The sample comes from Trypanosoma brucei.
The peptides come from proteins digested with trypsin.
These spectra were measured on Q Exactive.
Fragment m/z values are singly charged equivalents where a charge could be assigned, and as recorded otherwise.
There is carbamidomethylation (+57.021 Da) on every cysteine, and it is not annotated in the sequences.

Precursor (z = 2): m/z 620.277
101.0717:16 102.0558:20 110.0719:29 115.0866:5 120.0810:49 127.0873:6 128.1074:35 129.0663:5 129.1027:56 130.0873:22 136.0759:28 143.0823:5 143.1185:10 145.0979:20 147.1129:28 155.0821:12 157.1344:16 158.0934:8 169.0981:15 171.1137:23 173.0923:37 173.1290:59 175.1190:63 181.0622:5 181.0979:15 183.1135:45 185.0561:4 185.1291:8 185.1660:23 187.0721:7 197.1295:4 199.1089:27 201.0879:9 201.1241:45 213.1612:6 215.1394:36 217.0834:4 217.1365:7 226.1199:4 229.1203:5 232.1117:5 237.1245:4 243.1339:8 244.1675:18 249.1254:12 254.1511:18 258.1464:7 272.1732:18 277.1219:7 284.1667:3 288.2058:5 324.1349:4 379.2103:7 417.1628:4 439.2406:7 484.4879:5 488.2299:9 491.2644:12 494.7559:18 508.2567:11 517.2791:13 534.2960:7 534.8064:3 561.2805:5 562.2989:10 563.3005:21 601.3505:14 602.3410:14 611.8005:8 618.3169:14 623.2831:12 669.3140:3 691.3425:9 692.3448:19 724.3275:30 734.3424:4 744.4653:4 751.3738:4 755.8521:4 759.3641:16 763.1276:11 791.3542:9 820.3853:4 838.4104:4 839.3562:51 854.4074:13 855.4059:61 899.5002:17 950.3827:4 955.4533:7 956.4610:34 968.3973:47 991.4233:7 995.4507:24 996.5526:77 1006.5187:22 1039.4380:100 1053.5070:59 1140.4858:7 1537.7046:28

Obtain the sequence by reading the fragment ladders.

The precursor m/z of 620.277 at charge 2+ translates to a neutral mass of 1238.539 Da.

y ladder, read from the C-terminal end, beginning with water plus a proton (19.018):
y1 175.1190: +156.1012 = R
y3 379.2103: +204.0913 = a gap that fits F + G (order open)
y4 508.2567: +129.0464 = E
y5 623.2831: +115.0264 = D
y6 724.3275: +101.0444 = T
y7 839.3562: +115.0287 = D
y8 968.3973: +129.0411 = E
y9 1039.4380: +71.0407 = A
y10 1140.4858: +101.0478 = T
End of the y ladder to MH+: 99.06 = V

From these steps alone: VTAEDTDE[gap 204.0913]R.

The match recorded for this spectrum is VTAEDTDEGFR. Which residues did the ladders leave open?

- GF: calculated 204.090, observed 204.0913
Whole peptide: calculated 1238.542 Da, measured 1238.539.

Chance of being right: 99%
Annotation:
175.12  y1
379.21  y3
508.26  y4
623.28  y5
724.33  y6
839.36  y7
968.40  y8
1039.44  y9
1140.49  y10
201.12  b2
158.09  y1-NH3
950.38  y8-H2O
183.11  b2-H2O
254.15  b3-H2O
173.13  a2
244.17  a3
417.16  int TAED
102.06  Imm-E
120.08  Imm-F